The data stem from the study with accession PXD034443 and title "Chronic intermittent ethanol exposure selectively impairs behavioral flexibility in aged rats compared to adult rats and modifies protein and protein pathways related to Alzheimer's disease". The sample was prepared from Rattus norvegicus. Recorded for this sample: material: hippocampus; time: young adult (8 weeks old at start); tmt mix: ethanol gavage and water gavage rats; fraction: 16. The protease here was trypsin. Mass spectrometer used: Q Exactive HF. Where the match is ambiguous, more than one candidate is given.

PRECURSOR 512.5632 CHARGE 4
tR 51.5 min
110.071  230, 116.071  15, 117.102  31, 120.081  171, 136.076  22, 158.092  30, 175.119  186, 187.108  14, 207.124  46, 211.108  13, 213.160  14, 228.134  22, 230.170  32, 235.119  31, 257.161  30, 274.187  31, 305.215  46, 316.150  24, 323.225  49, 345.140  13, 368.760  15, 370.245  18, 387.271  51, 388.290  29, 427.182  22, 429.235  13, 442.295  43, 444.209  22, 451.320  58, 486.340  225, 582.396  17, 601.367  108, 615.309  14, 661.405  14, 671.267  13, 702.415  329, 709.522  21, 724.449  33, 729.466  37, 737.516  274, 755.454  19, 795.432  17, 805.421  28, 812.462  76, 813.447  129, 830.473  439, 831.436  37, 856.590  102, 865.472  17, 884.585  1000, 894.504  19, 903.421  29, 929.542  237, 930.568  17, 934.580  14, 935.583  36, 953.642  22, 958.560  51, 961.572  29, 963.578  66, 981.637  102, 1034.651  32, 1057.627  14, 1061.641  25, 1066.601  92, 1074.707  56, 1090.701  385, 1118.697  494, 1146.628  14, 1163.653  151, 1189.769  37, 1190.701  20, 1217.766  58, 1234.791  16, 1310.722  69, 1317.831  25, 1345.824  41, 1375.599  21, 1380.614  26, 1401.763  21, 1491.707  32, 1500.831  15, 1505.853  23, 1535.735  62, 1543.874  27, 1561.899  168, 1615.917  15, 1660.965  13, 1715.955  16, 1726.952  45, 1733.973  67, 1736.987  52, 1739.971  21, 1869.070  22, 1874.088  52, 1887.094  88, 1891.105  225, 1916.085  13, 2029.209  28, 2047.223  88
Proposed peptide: (tmtpro)-K(tmtpro)FPHVQTDVLVR [confident, 99%]
Modified residues: a TMTpro tag on the N-terminus and a TMTpro tag on K1; Molecular formula: C82[13C]14H157N21[15N]4O23; Calculated monoisotopic mass: 2046.2235 Da; Precursor mass error: +0.1 ppm; Matched intensity: 75%; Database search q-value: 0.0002; From protein: AP complex subunit beta (Ap4b1, A0A8I6A896); Taxon: Rattus norvegicus; Stretches of unproven order: none
Annotated peaks: 175.119 y1; 274.187 y2; 387.271 y3; 486.340 y4; 601.367 y5; 702.415 y6; 830.473 y7; 929.542 y8; 1066.601 y9; 1163.653 y10; 1310.722 y11; 737.516 b1; 884.585 b2; 981.637 b3; 1118.697 b4; 1217.766 b5; 1345.824 b6; 1561.899 b8; 1660.965 b9; 158.092 y1-NH3; 257.161 y2-NH3; 370.245 y3-NH3; 812.462 y7-H2O; 813.447 y7-NH3; 1146.628 y10-NH3; 709.522 a1; 856.590 a2; 953.642 a3; 1090.701 a4; 1189.769 a5; 1317.831 a6; 2047.223 prec; 207.124 int(PH-CO); 213.160 int(VL); 228.134 int(VQ); 235.119 int(PH); 316.150 int(TDV); 345.140 int(QTD); 429.235 int(TDVL); 444.209 int(VQTD); 110.071 imm. H; 120.081 imm. F; 305.215 tag ion